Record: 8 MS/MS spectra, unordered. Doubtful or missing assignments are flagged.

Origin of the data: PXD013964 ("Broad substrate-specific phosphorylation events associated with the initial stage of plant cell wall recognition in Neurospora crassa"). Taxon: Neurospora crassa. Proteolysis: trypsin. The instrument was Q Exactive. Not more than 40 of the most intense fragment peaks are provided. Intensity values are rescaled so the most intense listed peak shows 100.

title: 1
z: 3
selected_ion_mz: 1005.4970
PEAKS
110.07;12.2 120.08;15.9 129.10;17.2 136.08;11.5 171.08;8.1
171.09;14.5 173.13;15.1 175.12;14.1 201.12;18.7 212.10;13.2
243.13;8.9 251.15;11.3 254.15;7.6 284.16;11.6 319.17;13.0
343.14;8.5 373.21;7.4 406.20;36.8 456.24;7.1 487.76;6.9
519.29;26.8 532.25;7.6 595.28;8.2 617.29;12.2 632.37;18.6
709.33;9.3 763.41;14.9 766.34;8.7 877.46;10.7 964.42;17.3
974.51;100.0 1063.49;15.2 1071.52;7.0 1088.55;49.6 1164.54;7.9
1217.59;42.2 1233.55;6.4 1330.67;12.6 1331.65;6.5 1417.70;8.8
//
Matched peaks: nothing assigned
Top hit: no confident match

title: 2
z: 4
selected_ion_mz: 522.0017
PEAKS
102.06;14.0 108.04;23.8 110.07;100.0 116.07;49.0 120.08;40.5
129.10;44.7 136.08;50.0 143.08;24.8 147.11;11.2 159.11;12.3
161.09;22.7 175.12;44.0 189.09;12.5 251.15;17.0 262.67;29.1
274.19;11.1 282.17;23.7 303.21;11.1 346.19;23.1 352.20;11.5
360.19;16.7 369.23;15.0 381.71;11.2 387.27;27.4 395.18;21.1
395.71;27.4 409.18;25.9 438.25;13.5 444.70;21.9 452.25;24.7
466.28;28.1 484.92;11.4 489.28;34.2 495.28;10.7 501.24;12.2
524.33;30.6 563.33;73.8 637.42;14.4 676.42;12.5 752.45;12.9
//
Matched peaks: nothing assigned
Top hit: none found

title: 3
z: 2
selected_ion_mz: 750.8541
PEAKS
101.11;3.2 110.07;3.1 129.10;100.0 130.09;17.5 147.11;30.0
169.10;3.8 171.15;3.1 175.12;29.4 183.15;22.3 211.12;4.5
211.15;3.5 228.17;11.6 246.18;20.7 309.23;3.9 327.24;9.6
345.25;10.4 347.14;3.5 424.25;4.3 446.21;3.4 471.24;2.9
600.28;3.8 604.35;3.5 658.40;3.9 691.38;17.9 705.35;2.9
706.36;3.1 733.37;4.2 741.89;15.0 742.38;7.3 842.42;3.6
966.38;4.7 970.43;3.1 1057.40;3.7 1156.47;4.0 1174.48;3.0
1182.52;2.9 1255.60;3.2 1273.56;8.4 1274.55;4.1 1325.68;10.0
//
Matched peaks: nothing assigned
Top hit: none found

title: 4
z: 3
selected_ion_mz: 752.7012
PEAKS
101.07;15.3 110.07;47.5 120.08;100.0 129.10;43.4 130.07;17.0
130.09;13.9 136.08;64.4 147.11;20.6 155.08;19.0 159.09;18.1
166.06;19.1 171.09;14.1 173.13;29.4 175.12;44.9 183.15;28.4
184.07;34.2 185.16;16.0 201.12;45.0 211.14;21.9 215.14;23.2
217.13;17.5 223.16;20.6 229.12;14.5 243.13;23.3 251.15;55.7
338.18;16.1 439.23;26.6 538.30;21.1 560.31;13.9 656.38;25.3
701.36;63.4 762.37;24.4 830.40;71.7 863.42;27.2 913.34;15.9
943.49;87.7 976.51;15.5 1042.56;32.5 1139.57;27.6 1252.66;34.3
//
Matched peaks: nothing assigned
Top hit: not identified

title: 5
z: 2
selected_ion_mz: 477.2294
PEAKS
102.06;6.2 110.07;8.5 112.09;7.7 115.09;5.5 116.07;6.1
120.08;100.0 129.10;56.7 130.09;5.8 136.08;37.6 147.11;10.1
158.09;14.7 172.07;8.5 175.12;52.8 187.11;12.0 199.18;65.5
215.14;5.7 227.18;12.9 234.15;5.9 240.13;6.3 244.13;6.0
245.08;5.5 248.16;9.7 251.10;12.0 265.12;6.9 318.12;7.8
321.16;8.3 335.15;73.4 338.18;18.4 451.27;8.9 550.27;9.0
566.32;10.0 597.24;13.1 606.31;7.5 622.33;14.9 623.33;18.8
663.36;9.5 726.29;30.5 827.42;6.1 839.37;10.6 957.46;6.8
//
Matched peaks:
102.06: immonium E
112.09: immonium R-NH3
120.08: immonium F
158.09: y1-NH3
175.12: y1
199.18: a2
227.18: b2
318.12: y2-NH3
335.15: y2
597.24: y4
726.29: y5
839.37: y6
Top hit: LLEFDC[Carbamidomethyl]R at M+1
Posterior probability: 0.85
Lower-ranked matches: anything else (confidence 0.15)
Backbone bonds with an ion: 5 of 6

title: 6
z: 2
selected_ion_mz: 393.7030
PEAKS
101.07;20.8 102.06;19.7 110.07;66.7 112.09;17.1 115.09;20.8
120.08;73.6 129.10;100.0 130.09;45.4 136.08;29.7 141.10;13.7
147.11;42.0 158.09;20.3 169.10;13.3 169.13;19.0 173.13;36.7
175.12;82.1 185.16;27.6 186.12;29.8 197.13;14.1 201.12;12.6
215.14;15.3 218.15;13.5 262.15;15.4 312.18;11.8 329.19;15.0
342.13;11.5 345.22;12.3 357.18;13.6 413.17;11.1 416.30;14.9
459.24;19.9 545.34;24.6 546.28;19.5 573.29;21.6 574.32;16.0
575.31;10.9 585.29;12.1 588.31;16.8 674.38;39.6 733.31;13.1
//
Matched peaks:
102.06: immonium E
129.10: y1-H2O
130.09: y1-NH3
147.11: y1
575.31: y5
Top hit: NPEDAIK
Posterior probability: 0.40
Lower-ranked matches: anything else (confidence 0.60)

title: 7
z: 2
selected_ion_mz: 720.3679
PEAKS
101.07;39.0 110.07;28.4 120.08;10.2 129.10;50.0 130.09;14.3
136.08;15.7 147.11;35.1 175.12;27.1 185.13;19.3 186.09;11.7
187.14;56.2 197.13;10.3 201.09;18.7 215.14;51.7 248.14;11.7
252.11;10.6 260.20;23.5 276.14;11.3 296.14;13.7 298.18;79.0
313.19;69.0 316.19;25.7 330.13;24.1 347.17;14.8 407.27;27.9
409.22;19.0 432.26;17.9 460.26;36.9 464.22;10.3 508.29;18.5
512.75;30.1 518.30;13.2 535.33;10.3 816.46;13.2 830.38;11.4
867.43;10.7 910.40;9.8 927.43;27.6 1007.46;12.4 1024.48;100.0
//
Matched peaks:
101.07: immonium Q
136.08: immonium Y
175.12: y1
186.09: internal GQ
187.14: a2
197.13: b2-H2O
215.14: b2
298.18: b3-H2O
316.19: b3
464.22: y8^2
512.75: y9^2
830.38: y7
927.43: y8
1007.46: y9-NH3
1024.48: y9
Top hit: TLTVPPSYGYGQR at M+1
Posterior probability: 0.90
Backbone bonds with an ion: 6 of 12

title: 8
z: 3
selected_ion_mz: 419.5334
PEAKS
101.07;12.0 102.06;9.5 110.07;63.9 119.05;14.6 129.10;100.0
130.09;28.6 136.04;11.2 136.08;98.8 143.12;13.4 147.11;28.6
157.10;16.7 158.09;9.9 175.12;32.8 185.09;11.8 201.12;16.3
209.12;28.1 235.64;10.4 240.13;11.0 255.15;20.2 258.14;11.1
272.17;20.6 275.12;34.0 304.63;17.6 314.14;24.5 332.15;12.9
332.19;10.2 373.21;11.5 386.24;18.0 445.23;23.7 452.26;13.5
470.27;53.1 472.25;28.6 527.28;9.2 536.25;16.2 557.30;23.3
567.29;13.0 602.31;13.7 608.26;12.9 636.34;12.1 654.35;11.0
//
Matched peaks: nothing assigned
Top hit: unidentified